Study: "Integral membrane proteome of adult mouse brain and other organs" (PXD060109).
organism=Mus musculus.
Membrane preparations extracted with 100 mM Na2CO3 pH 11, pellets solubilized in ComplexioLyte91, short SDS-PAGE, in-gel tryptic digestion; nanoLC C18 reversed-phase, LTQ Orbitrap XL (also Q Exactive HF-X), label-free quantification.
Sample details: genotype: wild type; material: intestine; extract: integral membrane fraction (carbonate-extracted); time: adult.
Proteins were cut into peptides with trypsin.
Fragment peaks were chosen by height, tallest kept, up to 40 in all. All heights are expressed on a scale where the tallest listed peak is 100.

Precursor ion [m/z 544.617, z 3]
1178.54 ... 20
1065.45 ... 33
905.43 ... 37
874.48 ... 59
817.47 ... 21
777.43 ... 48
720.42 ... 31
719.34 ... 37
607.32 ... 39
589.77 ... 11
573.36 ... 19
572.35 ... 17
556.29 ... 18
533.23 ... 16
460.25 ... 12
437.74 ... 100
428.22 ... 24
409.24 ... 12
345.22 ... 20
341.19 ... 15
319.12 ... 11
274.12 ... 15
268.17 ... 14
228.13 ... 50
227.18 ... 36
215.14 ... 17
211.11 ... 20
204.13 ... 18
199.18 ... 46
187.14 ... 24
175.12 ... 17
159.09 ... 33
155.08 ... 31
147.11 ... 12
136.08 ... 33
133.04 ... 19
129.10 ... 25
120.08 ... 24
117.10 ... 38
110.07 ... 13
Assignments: y_1 +K (147.11); y_2 +G (204.13); y_3 +H (341.19); y_4 +S (428.22); y_5 +Q (556.29); y_6 +Y (719.34); y_7 +W (905.43); y_8 +C[+57.0215] (1065.45); y_8++ (533.23); y_9 +L (1178.54); y_9++ (589.77); b_2 +VQ (228.13); y_1-H2O (129.10); b_2-NH3 (211.11); imm. H (110.07); imm. C(cam) (133.04); imm. Y (136.08); imm. W (159.09)
Interpretation: VQLLLC[+57.0215]WYQSHGK - 0.99
Modified residues: carbamidomethylation on C6
Molecular formula: C75H114N20O19S
Matched intensity: 40%
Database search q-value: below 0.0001
Taxon: Mus musculus
Observed mass: 1630.829 Da
Probably mixed in: LTPGLFDLGR [z=2] - y_1 (175.12); b_2 (215.14); y_3 (345.22); y_4 (460.25); y_5 (607.32); y_7 (777.43); y_8 (874.48)